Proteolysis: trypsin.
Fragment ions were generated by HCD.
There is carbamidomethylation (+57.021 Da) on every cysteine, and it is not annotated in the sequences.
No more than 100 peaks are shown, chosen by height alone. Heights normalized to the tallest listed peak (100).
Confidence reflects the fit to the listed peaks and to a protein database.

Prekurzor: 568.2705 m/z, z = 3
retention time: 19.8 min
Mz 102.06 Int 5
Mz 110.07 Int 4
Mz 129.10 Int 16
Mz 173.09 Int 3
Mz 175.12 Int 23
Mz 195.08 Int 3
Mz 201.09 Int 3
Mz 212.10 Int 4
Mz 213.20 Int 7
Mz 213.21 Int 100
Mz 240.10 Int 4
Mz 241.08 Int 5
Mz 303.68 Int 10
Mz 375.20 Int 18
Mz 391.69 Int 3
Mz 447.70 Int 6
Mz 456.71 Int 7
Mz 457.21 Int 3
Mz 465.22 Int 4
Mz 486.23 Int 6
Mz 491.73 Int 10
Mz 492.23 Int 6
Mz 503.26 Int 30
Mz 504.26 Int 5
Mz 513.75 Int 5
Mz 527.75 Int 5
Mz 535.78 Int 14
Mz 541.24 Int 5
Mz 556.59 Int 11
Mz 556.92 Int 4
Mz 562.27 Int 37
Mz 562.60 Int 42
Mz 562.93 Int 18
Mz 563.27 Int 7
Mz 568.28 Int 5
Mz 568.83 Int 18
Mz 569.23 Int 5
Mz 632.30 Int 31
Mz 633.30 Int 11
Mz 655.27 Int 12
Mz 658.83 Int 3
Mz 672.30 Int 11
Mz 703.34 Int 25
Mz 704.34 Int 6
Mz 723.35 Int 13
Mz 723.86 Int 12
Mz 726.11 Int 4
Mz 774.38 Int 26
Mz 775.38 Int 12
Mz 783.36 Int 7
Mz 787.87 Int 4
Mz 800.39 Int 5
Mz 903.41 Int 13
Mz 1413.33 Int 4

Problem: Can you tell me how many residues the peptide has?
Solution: Peptide length = 14 residues.

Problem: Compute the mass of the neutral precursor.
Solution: Result 1701.790 Da; calc: (m/z − 1.00728) × 3.

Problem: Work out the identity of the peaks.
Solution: 175.12 (y1 +R); 375.20 (y3 +AE); 503.26 (y4 +Q); 632.30 (y5 +E); 703.34 (y6 +A); 774.38 (y7 +A); 903.41 (y8 +E); 658.83 (y11++ +REK); 723.35 (y12++ +E); 787.87 (y13++ +E); 672.30 (b5); 800.39 (b6 +K); 465.22 (b7++ +E); 486.23 (y4-NH3); 240.10 (b2-H2O); 241.08 (b2-NH3); 655.27 (b5-NH3); 783.36 (b6-NH3); 391.69 (b6-H2O++); 456.71 (b7-NH3++); 491.73 (b8-H2O++); 492.23 (b8-NH3++); 562.27 (precursor-H2O+++); 562.60 (precursor-NH3+++); 173.09 (internal-EA-CO); 201.09 (internal-EA); 102.06 (imm E); 457.21 (b7-NH3++ iso1); 504.26 (y4 iso1); 562.93 (precursor-NH3+++ iso1); 563.27 (precursor-NH3+++ iso2); 633.30 (y5 iso1); 704.34 (y6 iso1); 723.86 (y12++ iso1); 775.38 (y7 iso1)

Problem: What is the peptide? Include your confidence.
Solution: QEEREKEAAEQAER
Conf.: firm, 99%

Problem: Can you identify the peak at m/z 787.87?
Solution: The ion observed at m/z 787.87 is y13++. It represents the last 13 residues (EEREKEAAEQAER), charge 2+.

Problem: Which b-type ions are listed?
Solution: b5, b6 and b7.